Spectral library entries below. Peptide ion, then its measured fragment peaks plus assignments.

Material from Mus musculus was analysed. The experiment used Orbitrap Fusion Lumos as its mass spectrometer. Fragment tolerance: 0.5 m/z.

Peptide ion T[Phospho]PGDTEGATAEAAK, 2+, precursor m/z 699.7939
129.20	39	y(1)-H2O
130.10	21	?
136.10	100	?
137.09	11	?
147.07	25	y(1)
152.06	43	?
153.01	20	?
169.03	11	?
175.17	21	?
201.13	10	y(2)-NH3
213.04	11	?
218.10	16	y(2)
226.10	11	?
227.16	11	?
238.11	36	b(3)-H3PO4
244.15	24	?
255.08	11	?
270.20	12	?
272.26	52	?
283.30	10	?
289.17	24	y(3)
312.12	13	?
325.13	11	?
326.00	9	?
330.19	14	?
348.06	22	?
358.17	11	?
371.18	10	?
387.32	11	?
398.18	12	?
402.29	13	?
418.21	10	y(4)
420.04	9	?
428.20	12	?
429.18	10	?
435.94	10	?
446.43	12	?
455.16	11	?
456.27	9	?
458.20	21	?
466.31	12	?
470.25	14	?
474.29	10	?
484.29	10	?
489.18	9	y(5)
500.26	14	?
517.42	16	?
531.36	10	?
548.27	45	?
566.35	42	?
567.28	9	?
584.31	20	?
585.33	11	?
600.42	12	?
602.38	33	?
619.23	10	?
628.40	10	?
641.72	13	?
651.15	32	parent-H3PO4²⁺
664.33	18	?
682.42	25	?
711.37	12	b(8)-H3PO4
718.43	24	y(8)
1063.58	10	y(11)
ID confidence: 90%
Lower-ranked matches: TPGDT[Phospho]EGATAEAAK (5%)